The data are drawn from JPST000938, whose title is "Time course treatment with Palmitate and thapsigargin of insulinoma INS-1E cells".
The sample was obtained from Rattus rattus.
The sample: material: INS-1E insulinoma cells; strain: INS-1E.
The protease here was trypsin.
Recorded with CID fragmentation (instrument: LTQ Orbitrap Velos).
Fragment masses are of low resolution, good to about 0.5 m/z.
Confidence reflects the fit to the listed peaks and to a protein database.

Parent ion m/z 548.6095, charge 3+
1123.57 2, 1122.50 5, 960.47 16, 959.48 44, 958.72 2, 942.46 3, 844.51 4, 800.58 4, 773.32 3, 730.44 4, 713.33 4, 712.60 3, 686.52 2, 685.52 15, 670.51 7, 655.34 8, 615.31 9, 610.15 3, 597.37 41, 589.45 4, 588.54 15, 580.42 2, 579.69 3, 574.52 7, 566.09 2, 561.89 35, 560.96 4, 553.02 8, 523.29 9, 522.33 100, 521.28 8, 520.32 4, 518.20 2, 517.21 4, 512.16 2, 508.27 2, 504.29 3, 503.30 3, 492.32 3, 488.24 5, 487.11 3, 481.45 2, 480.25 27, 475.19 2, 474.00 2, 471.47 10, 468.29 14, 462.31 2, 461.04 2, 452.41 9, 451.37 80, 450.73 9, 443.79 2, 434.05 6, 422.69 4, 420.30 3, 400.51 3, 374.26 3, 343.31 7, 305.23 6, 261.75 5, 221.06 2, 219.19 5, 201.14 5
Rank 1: (+304.21)-YM(+15.99)DNDYAK(+304.21), probability 99%
Mods: an iTRAQ 8-plex tag on the N-terminus, oxidation on M2 and an iTRAQ 8-plex tag on K8 | Elemental formula: C58[13C]14H110N16[15N]2O23S | Protein: Gamma-soluble NSF attachment protein (Napg, A6IXL2) | Residues: 261-268 | Precursor neutral mass: 1642.807 Da | Residues whose order the peaks leave open: none
Identified fragments:
1123.57 2 = b6 iso1, 1122.50 5 = b6, 960.47 16 = b5 iso1, 959.48 44 = b5, 958.72 2 = unknown, 942.46 3 = unknown, 844.51 4 = b4, 800.58 4 = y4, 773.32 3 = unknown, 730.44 4 = b3, 713.33 4 = unknown, 712.60 3 = unknown, 686.52 2 = y3 iso1, 685.52 15 = y3, 670.51 7 = unknown, 655.34 8 = unknown, 615.31 9 = b2, 610.15 3 = unknown, 597.37 41 = b7 2+ or b2-H2O, 589.45 4 = unknown, 588.54 15 = b7-H2O 2+ or y7 2+, 580.42 2 = unknown, 579.69 3 = unknown, 574.52 7 = unknown, 566.09 2 = unknown, 561.89 35 = b6 2+, 560.96 4 = unknown, 553.02 8 = b6-H2O 2+, 523.29 9 = y2 iso1, 522.33 100 = y2, 521.28 8 = unknown, 520.32 4 = unknown, 518.20 2 = unknown, 517.21 4 = unknown, 512.16 2 = unknown, 508.27 2 = unknown, 504.29 3 = unknown, 503.30 3 = unknown, 492.32 3 = unknown, 488.24 5 = unknown, 487.11 3 = unknown, 481.45 2 = unknown, 480.25 27 = b5 2+, 475.19 2 = unknown, 474.00 2 = unknown, 471.47 10 = b5-H2O 2+, 468.29 14 = b1, 462.31 2 = unknown, 461.04 2 = unknown, 452.41 9 = y1 iso1, 451.37 80 = y1, 450.73 9 = unknown, 443.79 2 = unknown, 434.05 6 = unknown, 422.69 4 = b4 2+, 420.30 3 = unknown, 400.51 3 = unknown, 374.26 3 = unknown, 343.31 7 = unknown, 305.23 6 = unknown, 261.75 5 = y2 2+, 221.06 2 = unknown, 219.19 5 = unknown, 201.14 5 = unknown